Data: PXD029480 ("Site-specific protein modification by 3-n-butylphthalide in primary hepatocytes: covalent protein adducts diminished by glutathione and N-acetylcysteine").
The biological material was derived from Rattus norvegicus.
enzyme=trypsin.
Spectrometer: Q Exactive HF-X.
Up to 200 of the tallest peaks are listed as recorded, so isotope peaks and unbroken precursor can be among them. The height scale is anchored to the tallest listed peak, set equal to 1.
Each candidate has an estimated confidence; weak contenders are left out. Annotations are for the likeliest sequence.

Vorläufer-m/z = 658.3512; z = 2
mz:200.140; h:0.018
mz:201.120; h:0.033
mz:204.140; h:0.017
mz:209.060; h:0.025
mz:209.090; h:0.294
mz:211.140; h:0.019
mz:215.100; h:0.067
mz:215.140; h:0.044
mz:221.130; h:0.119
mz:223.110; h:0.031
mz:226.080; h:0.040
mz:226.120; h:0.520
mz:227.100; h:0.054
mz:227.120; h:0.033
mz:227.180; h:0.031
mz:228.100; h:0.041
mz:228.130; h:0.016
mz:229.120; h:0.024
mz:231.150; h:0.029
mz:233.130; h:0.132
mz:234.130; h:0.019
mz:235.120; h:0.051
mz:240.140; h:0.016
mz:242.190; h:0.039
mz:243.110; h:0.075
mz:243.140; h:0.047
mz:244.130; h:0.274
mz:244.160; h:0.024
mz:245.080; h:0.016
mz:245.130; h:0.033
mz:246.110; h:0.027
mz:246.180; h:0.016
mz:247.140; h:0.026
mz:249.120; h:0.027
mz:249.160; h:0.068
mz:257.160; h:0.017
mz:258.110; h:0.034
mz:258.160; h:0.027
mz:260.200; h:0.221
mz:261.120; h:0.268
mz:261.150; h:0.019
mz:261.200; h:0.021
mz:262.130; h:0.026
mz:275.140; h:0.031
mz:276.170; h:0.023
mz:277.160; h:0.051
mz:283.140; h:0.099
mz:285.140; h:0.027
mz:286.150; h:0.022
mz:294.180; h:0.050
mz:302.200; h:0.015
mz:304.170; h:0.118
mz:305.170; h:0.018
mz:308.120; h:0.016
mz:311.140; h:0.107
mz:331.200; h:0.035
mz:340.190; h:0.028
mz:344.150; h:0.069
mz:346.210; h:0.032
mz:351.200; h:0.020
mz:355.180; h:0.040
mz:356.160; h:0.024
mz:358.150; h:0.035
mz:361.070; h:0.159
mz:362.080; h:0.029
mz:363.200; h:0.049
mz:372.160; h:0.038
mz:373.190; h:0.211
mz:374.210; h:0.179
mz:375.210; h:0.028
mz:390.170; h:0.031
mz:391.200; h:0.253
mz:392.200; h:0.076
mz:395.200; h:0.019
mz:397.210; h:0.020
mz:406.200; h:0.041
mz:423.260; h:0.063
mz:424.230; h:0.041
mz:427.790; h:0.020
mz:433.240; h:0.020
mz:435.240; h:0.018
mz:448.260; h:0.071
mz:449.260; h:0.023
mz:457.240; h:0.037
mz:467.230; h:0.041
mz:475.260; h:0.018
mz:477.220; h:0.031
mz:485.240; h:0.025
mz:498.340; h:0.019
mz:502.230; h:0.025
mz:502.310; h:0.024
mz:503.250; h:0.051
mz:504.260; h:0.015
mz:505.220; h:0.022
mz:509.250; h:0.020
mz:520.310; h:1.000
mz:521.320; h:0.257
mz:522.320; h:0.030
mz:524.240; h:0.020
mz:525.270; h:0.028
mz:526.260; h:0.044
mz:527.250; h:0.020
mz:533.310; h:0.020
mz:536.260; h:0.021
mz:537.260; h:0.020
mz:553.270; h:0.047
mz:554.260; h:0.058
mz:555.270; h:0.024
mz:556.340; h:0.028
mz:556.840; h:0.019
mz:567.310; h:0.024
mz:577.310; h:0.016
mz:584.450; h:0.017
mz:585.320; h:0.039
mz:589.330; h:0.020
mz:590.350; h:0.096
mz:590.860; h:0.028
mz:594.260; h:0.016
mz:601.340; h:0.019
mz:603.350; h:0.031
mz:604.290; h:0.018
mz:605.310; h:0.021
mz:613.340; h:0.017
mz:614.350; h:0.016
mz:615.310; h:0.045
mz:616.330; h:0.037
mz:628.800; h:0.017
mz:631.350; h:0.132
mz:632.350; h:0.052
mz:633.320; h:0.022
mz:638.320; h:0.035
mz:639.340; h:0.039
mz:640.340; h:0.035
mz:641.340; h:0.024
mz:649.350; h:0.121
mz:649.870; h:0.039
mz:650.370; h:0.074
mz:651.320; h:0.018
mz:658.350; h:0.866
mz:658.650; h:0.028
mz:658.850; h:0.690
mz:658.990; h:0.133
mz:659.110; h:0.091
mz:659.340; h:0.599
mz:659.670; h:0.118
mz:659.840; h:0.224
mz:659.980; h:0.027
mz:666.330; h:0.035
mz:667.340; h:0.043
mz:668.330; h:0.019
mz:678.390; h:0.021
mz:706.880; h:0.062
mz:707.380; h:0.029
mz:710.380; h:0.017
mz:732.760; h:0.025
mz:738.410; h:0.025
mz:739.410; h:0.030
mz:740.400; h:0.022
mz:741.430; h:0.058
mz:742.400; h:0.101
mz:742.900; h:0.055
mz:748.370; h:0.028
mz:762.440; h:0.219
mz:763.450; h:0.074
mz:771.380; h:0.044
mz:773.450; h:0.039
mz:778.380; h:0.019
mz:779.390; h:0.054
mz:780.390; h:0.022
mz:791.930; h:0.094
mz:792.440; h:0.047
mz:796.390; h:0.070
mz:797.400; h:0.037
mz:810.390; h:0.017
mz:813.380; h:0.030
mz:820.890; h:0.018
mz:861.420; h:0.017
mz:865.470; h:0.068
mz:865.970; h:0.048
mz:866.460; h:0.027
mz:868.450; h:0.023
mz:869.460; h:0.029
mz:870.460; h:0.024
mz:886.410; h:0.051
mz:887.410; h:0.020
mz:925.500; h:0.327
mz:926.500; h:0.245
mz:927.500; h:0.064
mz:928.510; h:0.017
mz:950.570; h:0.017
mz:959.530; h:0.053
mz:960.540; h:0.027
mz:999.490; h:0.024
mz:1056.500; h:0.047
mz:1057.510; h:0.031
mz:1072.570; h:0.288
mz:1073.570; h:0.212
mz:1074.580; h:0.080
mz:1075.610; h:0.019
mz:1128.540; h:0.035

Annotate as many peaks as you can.
260.20 -> y2, 423.26 -> y3, 520.31 -> y4, 649.35 -> y5, 762.44 -> y6, 925.50 -> y7, 1072.57 -> y8, 244.13 -> b2, 391.20 -> b3, 554.26 -> b4, 667.34 -> b5, 796.39 -> b6, 1056.50 -> b8, 631.35 -> y5-H2O, 226.12 -> b2-H2O, 227.10 -> b2-NH3, 373.19 -> b3-H2O, 536.26 -> b4-H2O, 778.38 -> b6-H2O, 363.20 -> a3, 658.35 -> p 2+, 276.17 -> KF internal, 311.14 -> FY internal, 374.21 -> PYL internal, 406.20 -> YLE internal, 503.25 -> YLEP internal, 375.21 -> PYL internal 13C, 392.20 -> b3 13C, 632.35 -> y5-H2O 13C, 658.85 -> p 2+ 13C, 763.45 -> y6 13C, 797.40 -> b6 13C, 926.50 -> y7 13C, 927.50 -> y7 13C2, 928.51 -> y7 13C3, 1057.51 -> b8 13C, 1073.57 -> y8 13C, 1074.58 -> y8 13C2

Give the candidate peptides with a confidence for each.
DKFYLEPYLK (high)

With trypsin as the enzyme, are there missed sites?
Yes; the enzyme missed 1, after K2.

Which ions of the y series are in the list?
y2, y3, y4, y5, y6, y7 and y8.